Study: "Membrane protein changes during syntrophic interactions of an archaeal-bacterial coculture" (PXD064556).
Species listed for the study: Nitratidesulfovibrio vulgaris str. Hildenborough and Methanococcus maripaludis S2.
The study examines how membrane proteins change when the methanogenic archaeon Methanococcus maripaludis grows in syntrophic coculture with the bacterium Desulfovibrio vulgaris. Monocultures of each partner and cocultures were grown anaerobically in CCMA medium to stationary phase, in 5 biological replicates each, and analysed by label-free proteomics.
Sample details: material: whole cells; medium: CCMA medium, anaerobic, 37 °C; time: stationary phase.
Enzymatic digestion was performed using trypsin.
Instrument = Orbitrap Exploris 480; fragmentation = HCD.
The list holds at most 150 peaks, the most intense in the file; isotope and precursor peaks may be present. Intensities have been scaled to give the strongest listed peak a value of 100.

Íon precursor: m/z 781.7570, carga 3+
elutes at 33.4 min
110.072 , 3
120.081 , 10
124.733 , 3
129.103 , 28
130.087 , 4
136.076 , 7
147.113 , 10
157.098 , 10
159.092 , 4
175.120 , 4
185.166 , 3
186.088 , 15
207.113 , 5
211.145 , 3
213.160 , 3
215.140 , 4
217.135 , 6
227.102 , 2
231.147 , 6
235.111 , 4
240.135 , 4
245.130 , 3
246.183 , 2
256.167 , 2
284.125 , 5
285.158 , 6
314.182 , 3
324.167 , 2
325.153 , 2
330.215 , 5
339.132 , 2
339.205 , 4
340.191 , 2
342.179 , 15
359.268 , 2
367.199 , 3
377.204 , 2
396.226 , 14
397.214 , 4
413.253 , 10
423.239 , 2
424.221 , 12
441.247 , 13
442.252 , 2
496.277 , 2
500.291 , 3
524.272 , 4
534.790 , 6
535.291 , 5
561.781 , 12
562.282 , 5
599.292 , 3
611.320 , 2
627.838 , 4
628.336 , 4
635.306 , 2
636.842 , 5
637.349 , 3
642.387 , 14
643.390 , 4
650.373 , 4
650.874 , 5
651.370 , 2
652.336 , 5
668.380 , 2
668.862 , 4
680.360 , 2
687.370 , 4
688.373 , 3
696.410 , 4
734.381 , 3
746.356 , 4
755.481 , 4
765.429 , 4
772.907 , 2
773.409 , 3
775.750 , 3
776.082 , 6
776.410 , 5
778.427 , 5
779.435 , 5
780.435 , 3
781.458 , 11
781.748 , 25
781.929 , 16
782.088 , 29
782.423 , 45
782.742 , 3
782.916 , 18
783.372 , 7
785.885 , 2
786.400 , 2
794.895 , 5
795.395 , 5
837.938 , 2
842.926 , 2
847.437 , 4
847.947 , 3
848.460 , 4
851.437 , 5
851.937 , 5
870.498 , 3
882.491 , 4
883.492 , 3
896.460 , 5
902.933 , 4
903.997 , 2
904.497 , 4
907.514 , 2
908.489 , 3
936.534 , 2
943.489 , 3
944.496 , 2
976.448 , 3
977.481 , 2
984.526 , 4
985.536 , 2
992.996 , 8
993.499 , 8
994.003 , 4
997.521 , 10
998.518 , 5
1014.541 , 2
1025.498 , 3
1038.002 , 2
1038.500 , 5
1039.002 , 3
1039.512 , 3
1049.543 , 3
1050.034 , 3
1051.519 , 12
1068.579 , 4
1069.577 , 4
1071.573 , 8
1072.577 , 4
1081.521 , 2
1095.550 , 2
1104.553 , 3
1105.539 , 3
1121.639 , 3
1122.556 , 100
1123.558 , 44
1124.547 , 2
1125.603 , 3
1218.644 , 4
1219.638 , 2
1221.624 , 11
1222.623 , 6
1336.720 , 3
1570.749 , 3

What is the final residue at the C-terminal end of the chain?
Lysine (K)

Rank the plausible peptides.
- ELTRPVWDKFSNDIPADLVK: almost certain, 99%

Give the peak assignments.
immonium F: 120.081
y1-H2O+: 129.103
y1-NH3+: 130.087
y1+: 147.113
immonium W: 159.092
a2+: 215.140
y2+: 246.183
int(PAD): 284.125
b6-NH3++: 340.191
y3+: 359.268
int(PADLV): 496.277
b4+: 500.291
b10-H2O++: 627.838
b10-H2O++ M+1: 628.336
b10++: 636.842
b10++ M+1: 637.349
y6+: 642.387
y6+ M+1: 643.390
b11++: 680.360
b6+: 696.410
y7+: 755.481
parent-H2O+++: 775.750
parent-NH3+++: 776.082
parent-NH3+++ M+1: 776.410
b13-H2O++: 785.885
b13++: 794.895
b13++ M+1: 795.395
b14-NH3++: 842.926
b14++: 851.437
b14++ M+1: 851.937
y8+: 870.498
b7+: 882.491
b7+ M+1: 883.492
y9+: 984.526
y9+ M+1: 985.536
b17++: 992.996
b17++ M+1: 993.499
b17++ M+2: 994.003
b8+: 997.521
b8+ M+1: 998.518
b18++: 1049.543
y10+: 1071.573
y10+ M+1: 1072.577
b9+: 1125.603
y11+: 1218.644
y11+ M+1: 1219.638
b13-H2O+: 1570.749
Likely also present: GVGQVPEIMQFTEK, 2+, precursor 781.90. Ions: b2+ 157.098, b4+ 342.179, y3+ 377.204, b5+ 441.247, y4+ 524.272, y5+ 652.336, b8+ 780.435, y6+ 783.372, y7+ 896.460, y8+ 1025.498, y9+ 1122.556, y10+ 1221.624